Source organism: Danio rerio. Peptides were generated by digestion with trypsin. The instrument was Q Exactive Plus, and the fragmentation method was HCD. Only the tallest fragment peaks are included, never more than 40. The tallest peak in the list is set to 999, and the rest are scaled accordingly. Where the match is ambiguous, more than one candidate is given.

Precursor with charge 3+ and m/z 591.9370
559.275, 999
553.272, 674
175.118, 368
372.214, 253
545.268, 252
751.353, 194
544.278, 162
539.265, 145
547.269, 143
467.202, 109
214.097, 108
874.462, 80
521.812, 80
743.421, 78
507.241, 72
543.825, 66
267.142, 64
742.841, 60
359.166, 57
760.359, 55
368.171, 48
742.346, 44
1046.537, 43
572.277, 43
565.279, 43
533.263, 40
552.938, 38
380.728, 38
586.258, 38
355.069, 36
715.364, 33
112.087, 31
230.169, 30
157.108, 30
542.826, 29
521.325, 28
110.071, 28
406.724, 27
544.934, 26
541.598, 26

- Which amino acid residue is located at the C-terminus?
  R = arginine.

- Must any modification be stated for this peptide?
  Yes, the peptide carries a TMT 6/10/11-plex tag on the N-terminus and phosphorylation on S5.

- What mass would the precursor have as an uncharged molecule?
  With 1.00728 as the proton mass, (m/z − 1.00728) × 3 = 1772.789 Da.

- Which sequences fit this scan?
  #1 (+229.16)-ERLDS(+79.97)ESDRSDR | highly likely, 95%

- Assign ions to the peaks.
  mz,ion
112.087,immonium R-NH3
157.108,y1-H2O
175.118,y1
230.169,cleaved tag
267.142,y4 2+
359.166,y3-H2O
368.171,y6 2+
372.214,b4 2+
406.724,b5-H3PO4 2+
467.202,y8-H3PO4 2+
559.275,parent-H3PO4 3+
572.277,b8-H3PO4 2+
586.258,parent-NH3 3+
743.421,b4
751.353,b11-H3PO4 2+

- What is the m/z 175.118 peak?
  At m/z 175.118 the ion is y1, which denotes the last residue (R), charge 1+.

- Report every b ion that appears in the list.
  b4.